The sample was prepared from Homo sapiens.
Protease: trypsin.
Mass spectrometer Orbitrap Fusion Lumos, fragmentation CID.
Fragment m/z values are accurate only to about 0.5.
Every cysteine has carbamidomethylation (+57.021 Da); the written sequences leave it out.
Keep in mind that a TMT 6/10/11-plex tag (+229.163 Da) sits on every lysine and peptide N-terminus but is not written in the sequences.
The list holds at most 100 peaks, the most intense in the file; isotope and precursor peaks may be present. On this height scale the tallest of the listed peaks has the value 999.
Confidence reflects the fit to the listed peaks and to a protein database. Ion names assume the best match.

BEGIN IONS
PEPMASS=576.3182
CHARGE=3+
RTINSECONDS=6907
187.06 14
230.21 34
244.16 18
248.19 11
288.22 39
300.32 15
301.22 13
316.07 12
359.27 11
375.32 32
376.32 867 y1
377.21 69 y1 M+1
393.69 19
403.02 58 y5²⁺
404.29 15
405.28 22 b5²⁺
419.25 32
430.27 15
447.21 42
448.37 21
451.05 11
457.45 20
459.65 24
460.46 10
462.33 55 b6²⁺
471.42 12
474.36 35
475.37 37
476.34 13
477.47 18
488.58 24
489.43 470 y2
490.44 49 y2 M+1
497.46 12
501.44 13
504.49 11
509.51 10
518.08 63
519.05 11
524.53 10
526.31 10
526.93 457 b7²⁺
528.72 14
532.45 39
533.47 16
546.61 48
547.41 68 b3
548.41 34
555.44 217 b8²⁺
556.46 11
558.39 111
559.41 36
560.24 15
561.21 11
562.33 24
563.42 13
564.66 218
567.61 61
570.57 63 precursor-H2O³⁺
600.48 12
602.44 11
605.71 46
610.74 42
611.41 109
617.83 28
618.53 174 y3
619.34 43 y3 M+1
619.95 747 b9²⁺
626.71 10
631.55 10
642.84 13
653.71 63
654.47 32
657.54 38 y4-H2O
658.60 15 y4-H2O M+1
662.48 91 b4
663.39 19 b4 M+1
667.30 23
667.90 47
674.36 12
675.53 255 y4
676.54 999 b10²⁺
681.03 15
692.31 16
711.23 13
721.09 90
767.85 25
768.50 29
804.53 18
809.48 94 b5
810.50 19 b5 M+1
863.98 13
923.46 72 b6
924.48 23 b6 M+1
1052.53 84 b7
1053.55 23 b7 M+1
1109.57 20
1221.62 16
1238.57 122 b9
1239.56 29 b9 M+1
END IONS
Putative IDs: {"AFVDFNEGEIK": "99%"}
Modifications: only the fixed ones | Formula: C74[13C]8H125N15[15N]2O23 | Calculated mass: 1725.9343 Da | Precursor mass error: -0.9 ppm | Bonds covered: 8 of 10 | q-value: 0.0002 | Protein: Inositol polyphosphate 5-phosphatase OCRL (OCRL, Q01968) | Location: 462-472 | Species: Homo sapiens